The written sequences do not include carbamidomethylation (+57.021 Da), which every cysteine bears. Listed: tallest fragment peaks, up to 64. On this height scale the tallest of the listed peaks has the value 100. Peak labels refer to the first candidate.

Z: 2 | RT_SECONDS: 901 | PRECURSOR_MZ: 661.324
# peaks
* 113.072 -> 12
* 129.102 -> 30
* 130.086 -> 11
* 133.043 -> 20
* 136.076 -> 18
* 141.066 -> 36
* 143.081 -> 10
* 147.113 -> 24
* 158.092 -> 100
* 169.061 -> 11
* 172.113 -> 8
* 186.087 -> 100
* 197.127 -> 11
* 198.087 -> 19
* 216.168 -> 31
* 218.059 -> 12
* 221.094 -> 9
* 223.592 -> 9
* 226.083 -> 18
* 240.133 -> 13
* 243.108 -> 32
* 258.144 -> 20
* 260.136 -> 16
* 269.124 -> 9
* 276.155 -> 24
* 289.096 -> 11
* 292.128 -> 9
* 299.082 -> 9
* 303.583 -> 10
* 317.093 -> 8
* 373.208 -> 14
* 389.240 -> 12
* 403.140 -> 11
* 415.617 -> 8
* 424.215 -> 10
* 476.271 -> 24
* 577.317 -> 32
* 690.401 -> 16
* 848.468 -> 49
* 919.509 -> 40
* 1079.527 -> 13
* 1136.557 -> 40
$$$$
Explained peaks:
147.113 y1 +K
276.155 y2 +E
389.240 y3 +I
476.271 y4 +S
577.317 y5 +T
690.401 y6 +I
848.468 y8 +GT
919.509 y9 +A
1079.527 y10 +C
1136.557 y11 +G
186.087 b2 +NA
243.108 b3 +G
403.140 b4 +C
129.102 y1-H2O
130.086 y1-NH3
258.144 y2-H2O
169.061 b2-NH3
226.083 b3-NH3
158.092 a2
218.059 GC internal
289.096 AGC internal
373.208 GTIT internal
133.043 imm. C(cam)
Putative peptide: NAGCAGTITSIEK
Assignment confidence: secure
Other candidates: -
Elemental formula: C53H92N16O21S
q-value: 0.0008
Protein: Uncharacterized protein (H312_03104, A0A059EXN5)
Location: 188-200
Residues whose order the peaks leave open: N1-A2, G6-T7

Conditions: Taxon: Anncaliia algerae. The study sought new polar tube proteins of the microsporidian Anncaliia algerae. Polar tubes were purified from germinated spores, and their proteins were extracted in three ways (total extract, SDS extract, and sequential SDS then DTT extract) and identified by LC-MS/MS. Sample conditions: material: purified polar tubes from germinated spores; extract: total extract: 2.5% SDS with 100 mM DTT. For digestion, trypsin was used. These are HCD spectra acquired on Q Exactive HF.